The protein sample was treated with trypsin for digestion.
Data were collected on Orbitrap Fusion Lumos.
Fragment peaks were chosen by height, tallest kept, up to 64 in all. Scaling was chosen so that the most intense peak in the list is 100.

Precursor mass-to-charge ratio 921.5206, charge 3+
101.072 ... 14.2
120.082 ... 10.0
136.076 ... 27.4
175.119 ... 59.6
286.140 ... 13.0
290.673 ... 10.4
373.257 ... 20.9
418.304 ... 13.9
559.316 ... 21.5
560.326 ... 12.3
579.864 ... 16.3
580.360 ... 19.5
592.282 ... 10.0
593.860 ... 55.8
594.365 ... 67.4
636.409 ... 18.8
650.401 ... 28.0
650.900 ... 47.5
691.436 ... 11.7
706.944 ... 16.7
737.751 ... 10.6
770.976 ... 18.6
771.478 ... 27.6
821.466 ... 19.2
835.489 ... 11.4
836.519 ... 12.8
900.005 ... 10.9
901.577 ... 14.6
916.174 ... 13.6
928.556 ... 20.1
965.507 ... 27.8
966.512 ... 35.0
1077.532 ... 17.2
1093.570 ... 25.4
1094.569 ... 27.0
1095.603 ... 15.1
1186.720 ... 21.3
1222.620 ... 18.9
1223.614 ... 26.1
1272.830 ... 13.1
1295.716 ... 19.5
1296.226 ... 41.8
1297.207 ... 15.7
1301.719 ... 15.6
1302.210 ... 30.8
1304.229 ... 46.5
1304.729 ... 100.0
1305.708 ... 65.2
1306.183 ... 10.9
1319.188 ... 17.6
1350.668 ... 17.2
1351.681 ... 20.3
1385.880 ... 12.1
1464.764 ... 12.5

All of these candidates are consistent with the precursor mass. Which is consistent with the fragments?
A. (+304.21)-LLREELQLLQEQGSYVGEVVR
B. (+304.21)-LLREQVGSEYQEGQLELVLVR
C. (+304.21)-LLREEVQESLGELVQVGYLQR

A, peptide (+304.21)-LLREELQLLQEQGSYVGEVVR. Per candidate, the matched b and y ions number 15 for A, 3 for B and 3 for C.

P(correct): 99%
What each peak is: 101.072 = imm Q | 136.076 = imm Y | 175.119 = y1 | 286.140 = int VGE | 373.257 = y3 | 418.304 = b1 | 559.316 = y5 | 593.860 = b7^2+ | 594.365 = b7^2+ 13C | 650.401 = b8^2+ | 706.944 = b9^2+ | 770.976 = b10^2+ | 771.478 = b10^2+ 13C | 821.466 = y7 | 835.489 = b11^2+ | 928.556 = b5-17 | 965.507 = y9 | 1093.570 = y10 | 1094.569 = y10 13C | 1186.720 = b7 | 1222.620 = y11 | 1223.614 = y11 13C | 1350.668 = y12 | 1351.681 = y12 13C